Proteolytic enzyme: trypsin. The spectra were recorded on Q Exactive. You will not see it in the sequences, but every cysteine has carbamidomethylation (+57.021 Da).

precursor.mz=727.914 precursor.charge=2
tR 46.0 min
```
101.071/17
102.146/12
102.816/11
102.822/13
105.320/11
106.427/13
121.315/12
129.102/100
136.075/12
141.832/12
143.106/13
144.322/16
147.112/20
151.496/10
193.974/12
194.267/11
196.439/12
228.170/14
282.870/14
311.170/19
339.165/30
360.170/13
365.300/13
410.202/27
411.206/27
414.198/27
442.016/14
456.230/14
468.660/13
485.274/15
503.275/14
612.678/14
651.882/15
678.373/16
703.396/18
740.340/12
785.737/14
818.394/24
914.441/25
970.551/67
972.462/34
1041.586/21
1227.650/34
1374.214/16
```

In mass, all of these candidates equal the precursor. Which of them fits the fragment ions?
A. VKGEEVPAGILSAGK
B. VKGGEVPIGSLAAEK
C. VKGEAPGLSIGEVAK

VKGEAPGLSIGEVAK, option C.

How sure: 0.99
Fragment annotation: 129.102 = y1-18, 970.551 = y10, 1227.650 = y13, 1041.586 = y11, 147.112 = y1, 311.170 = b7-18^2, 703.396 = y7, 678.373 = y14^2, 485.274 = b5, 503.275 = y5, 228.170 = b2